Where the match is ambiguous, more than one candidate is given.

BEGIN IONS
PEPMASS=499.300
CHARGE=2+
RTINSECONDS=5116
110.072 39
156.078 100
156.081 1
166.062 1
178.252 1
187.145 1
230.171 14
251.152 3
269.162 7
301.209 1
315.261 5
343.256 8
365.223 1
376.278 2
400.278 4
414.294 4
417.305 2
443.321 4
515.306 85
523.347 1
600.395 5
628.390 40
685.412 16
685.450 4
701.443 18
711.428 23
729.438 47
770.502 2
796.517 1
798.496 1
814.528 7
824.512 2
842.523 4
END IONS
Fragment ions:
- 156.08: y1 +H
- 269.16: y2 +I
- 343.26: b1 +[TMT6plex]-L
- 400.28: b2 +G
- 515.31: b3 +D
- 628.39: b4 +L
- 729.44: b5 +T
- 842.52: b6 +I
- 251.15: y2-18
- 711.43: b5-18
- 824.51: b6-18
- 315.26: a1
- 600.40: a4
- 701.44: a5
- 814.53: a6
- 110.07: Imm-H
- 230.17: intact tag
Peptide candidates: {"[TMT6plex]-LGDLTIH": "almost certain"}
Calculated monoisotopic mass: 996.5807 Da; Matched intensity: 90%; Protein: Methyl-accepting chemotaxis sensory transducer (Dhaf_4636, B8FXN6); Residues: 112-118; Measured neutral mass: 996.585 Da

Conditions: The biological source of the sample is Desulfitobacterium hafniense DCB-2. Conditions of this sample: strain: DCB-2; material: cells; extract: OFF-Gel peptide fraction; fraction: 05. The proteins had been digested by trypsin. Note that the data were acquired on Orbitrap Fusion Lumos with HCD fragmentation.